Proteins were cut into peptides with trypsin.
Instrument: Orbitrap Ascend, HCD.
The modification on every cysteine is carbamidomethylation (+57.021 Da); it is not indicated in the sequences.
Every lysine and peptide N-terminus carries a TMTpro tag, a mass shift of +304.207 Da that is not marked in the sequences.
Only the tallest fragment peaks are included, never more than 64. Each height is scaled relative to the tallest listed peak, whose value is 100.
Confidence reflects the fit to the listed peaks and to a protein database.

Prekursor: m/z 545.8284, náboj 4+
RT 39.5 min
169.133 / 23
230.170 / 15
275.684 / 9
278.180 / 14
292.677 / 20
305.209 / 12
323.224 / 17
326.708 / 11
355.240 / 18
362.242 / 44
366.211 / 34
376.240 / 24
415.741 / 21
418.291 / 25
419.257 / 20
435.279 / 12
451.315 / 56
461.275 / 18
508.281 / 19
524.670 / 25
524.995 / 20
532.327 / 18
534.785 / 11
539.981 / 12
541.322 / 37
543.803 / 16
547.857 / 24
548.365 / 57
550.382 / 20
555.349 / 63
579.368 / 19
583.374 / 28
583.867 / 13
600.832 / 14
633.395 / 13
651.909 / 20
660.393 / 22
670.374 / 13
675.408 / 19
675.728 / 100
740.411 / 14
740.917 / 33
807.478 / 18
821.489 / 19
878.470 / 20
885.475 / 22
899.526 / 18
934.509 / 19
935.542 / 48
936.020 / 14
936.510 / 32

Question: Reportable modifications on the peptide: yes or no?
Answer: No reportable modification.

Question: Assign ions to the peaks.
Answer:
y1 +K: 451.32
y2 +P: 548.37
y4++ +NK: 547.86
y5++ +A: 583.37
y6++ +H: 651.91
b1 +N: 419.26
b2 +I: 532.33
b3 +Q: 660.39
b4 +F: 807.48
b6++ +AH: 508.28
b7++ +A: 543.80
b8++ +N: 600.83
b7-H2O++: 534.79
precursor-H2O++++: 541.32
tag ion: 305.21

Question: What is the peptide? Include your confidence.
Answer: NIQFAHANKPK
How sure: confident

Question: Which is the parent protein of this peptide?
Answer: Elongin-A (ELOA, Q14241, Homo sapiens), residues 647 to 657.

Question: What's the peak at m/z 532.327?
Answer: m/z 532.327 is labelled b2, which refers to the first 2 residues (NI), charge 1+.